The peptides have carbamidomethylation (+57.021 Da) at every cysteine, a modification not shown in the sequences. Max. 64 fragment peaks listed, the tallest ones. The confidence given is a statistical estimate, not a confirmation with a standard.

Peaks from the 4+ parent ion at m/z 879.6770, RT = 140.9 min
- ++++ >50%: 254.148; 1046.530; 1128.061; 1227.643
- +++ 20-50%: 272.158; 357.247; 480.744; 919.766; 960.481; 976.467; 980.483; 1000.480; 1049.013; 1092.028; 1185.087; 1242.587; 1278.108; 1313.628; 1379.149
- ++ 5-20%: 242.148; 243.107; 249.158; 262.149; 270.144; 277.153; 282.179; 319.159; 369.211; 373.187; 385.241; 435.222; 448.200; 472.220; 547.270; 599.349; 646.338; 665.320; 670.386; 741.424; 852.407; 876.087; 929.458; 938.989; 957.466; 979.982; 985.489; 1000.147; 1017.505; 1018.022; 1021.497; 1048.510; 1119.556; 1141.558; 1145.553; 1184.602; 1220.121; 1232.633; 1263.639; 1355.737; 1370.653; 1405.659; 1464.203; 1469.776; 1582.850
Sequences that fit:
  VSLSMAGIMAADSVSHTLQVQQWDGEVRQESR: very high, 99%
Chemical formula: C147H239N45O51S2 | Theoretical neutral mass: 3514.6933 Da | Mass error: -4.1 ppm | Matched intensity: 51% | Bonds covered: 16 of 31 | Source protein: Ubiquitin carboxyl-terminal hydrolase (USP5, A0A671YHY2) | Species: Sparus aurata | Precursor neutral mass: 3514.679 Da | Stretches of unproven order: V1-M5, L18-Q22, W23-D24, G25-E30, S31-R32
Annotation: 242.148 is internal LQ; 262.149 is y2; 282.179 is b3-H2O; 369.211 is b4-H2O; 373.187 is internal MAGI; 480.744 is y8++; 852.407 is y22+++; 876.087 is y23+++; 919.766 is y24+++; 929.458 is y15++; 957.466 is y25+++; 960.481 is y8; 976.467 is y26+++; 979.982 is y16++; 980.483 is y16++ isotope; 1000.147 is y27+++; 1000.480 is y27+++ isotope; 1048.510 is y17++; 1049.013 is y17++ isotope; 1092.028 is y18++; 1128.061 is b22++; 1141.558 is y19++; 1185.087 is y20++; 1242.587 is y21++; 1278.108 is y22++; 1313.628 is y23++; 1379.149 is y24++; 1464.203 is y26++

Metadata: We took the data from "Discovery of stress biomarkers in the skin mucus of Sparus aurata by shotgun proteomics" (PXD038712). Derived from Sparus aurata. Sample conditions: material: skin mucus; treatment: hypoxia. Proteolytic enzyme: trypsin. Data were collected on Q Exactive.